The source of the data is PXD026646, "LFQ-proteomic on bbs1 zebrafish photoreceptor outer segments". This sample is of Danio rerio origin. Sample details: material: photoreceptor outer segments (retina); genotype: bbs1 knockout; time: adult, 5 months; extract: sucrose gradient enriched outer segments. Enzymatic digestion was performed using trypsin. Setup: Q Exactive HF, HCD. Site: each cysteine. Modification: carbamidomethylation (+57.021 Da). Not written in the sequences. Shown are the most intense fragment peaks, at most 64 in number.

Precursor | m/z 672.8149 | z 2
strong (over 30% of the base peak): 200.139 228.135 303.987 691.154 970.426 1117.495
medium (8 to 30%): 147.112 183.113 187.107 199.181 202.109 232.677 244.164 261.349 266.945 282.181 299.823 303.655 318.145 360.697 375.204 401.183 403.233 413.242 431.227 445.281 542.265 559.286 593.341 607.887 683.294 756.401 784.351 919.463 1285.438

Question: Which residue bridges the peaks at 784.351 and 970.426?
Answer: For a gap of 186.075, the match is tryptophan (W), with residue mass 186.079.

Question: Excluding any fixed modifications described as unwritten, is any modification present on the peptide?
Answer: The answer is no.

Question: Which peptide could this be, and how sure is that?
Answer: NLFWTSYDGNK (very strong)

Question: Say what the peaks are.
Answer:
147.112,y1
683.294,y6
784.351,y7
970.426,y8
1117.495,y9
228.135,b2
375.204,b3
200.139,a2

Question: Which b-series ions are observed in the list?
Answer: b2 and b3.

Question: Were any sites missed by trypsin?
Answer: It has none.

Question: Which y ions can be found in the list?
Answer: y1, y6, y7, y8 and y9.

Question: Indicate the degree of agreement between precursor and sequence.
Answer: Expected m/z 672.8146; deviation +0.5 ppm.